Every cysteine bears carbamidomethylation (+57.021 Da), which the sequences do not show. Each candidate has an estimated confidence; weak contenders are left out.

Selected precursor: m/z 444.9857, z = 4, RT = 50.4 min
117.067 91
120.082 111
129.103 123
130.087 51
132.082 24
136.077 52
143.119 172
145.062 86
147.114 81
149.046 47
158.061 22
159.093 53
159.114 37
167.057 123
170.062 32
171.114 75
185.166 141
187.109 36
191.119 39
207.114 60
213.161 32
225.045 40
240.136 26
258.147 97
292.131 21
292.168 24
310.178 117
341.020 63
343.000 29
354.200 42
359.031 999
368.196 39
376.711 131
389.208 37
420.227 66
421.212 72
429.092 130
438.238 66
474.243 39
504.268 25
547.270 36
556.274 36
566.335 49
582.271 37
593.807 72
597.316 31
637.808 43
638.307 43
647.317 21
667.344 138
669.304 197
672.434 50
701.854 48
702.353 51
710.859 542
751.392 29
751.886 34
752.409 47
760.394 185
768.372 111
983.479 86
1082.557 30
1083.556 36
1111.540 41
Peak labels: 117.07: a2+ | 120.08: immonium F | 129.10: y1-H2O+ | 130.09: y1-NH3+ | 136.08: immonium Y | 143.12: int. GL-CO | 145.06: b2+ | 147.11: y1+ | 159.09: immonium W | 159.11: int. VS-CO | 171.11: int. GL | 185.17: int. LV-CO | 187.11: int. VS | 213.16: int. LV | 240.14: b3-H2O+ | 258.15: b3+ | 292.13: int. QY | 292.17: y2-H2O+ | 310.18: y2+ | 368.20: y5-NH3++ | 376.71: y5++ | 420.23: y3-H2O+ | 421.21: y3-NH3+ | 438.24: y3+ | 474.24: y10+++ | 566.34: y4+ | 582.27: int. FYRD | 593.81: y8++ | 667.34: y9++ | 701.85: y10-H2O++ | 702.35: y10-NH3++ | 710.86: y10++ | 751.39: y11-H2O++ | 751.89: y11-NH3++ | 752.41: y5+ | 760.39: y11++
Call: SGLVSFYRDWKQYK
How sure: firm, 99%
Modified residues: none; Formula: C84H121N21O22; Calculated mass: 1775.8995 Da; Intensity explained: 55%; Cleavages seen: 10 of 13; Species: Homo sapiens; Observed mass: 1775.914 Da; Stretches of unproven order: S1-G2, Y7-D9

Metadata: The sample originates from Homo sapiens. Digested with trypsin. Fragmentation technique: HCD.